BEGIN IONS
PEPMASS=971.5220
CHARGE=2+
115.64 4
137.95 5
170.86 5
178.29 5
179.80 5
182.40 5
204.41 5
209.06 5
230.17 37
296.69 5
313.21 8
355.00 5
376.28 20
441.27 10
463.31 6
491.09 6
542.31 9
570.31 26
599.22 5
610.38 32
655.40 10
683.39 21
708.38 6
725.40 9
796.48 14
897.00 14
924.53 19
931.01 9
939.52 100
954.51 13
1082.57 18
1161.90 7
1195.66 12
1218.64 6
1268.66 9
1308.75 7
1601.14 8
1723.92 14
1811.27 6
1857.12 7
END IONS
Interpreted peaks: 376.28 [y1]; 463.31 [y2]; 610.38 [y3]; 725.40 [y4]; 954.51 [y6]; 1082.57 [y7]; 1195.66 [y8]; 1308.75 [y9]; 708.38 [y4-NH3]; 441.27 [b2-CH4SO]; 570.31 [b3-CH4SO]; 683.39 [b4-CH4SO]; 796.48 [b5-CH4SO]; 924.53 [b6-CH4SO]; 1268.66 [b9-CH4SO]; 939.52 [precursor-CH4SO++]; 230.17 [tag ion]
Interpretation: [TMT6plex]-M[Oxidation]QELLQTQDFSK[TMT6plex] (confident, 99%)
Monoisotopic mass: 1941.0283 Da | Error: +0.6 ppm | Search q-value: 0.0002 | Observed mass: 1941.029 Da | Order not fixed by the main ion series: M1-E3, T7-Q8

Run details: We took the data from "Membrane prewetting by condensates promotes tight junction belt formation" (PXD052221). Organism of origin: Canis lupus familiaris. Proteins were digested with trypsin. The experiment used Orbitrap Fusion Lumos as its mass spectrometer.